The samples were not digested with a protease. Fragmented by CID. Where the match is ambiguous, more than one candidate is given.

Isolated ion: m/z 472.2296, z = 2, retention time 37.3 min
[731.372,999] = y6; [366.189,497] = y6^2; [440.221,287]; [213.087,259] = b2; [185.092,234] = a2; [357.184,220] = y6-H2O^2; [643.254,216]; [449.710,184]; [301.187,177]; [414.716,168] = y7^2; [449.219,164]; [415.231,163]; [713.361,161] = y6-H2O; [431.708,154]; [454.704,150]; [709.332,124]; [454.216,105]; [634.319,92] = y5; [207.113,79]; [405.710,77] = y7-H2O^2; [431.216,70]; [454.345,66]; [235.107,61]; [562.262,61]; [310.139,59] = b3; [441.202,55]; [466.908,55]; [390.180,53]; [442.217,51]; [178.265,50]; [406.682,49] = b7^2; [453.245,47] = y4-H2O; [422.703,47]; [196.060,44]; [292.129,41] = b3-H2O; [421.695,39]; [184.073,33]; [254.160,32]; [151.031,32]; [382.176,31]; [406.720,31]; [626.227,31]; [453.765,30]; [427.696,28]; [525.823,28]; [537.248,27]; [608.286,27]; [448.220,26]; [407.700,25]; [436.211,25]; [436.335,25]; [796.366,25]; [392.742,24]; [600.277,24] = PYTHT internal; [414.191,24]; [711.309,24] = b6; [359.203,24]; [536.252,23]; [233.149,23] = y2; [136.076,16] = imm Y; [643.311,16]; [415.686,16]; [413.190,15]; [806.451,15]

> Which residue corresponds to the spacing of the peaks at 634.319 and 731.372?
A residue mass of 97.053, that of proline (P), matches the observed gap of 97.053.

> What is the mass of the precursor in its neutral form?
It comes to 942.445 Da, via (m/z − 1.00728) × 2.

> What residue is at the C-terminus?
L/I, leucine or isoleucine.

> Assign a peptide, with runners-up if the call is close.
DPPYTHTI, 0.99

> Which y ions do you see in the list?
y2, y5, y6 and y7.

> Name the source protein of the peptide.
Epidermal growth factor receptor kinase substrate 8 (EPS8, Q12929), residues 599 to 606.

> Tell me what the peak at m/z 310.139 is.
The annotation at m/z 310.139 is b3, which stands for the first 3 residues (DPP), charge 1+.